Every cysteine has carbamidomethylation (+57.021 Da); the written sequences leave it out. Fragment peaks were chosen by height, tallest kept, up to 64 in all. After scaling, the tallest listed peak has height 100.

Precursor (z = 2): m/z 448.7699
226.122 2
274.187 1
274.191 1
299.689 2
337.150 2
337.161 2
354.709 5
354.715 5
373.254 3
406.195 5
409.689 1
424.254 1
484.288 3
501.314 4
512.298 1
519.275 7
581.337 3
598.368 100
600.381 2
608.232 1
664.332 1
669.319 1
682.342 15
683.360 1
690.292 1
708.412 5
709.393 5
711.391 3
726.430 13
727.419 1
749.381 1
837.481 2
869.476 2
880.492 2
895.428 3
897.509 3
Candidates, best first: {"GLQPQVVR": "confident"}
Mods: none
Formula: C39H69N13O11
Theoretical neutral mass: 895.5240 Da
Bond coverage: 5 of 7
Precursor neutral mass: 895.525 Da
Ion assignments: 274.187 y2 | 373.254 y3 | 501.314 y4 | 598.368 y5 | 299.689 y5(2+) | 726.430 y6 | 484.288 y4-17 | 581.337 y5-17 | 709.393 y6-17 | 424.254 internal PQVV

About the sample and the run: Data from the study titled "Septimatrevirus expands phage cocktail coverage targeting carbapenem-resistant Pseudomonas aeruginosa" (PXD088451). The proteins underwent trypsin digestion. The measurements were made on timsTOF HT.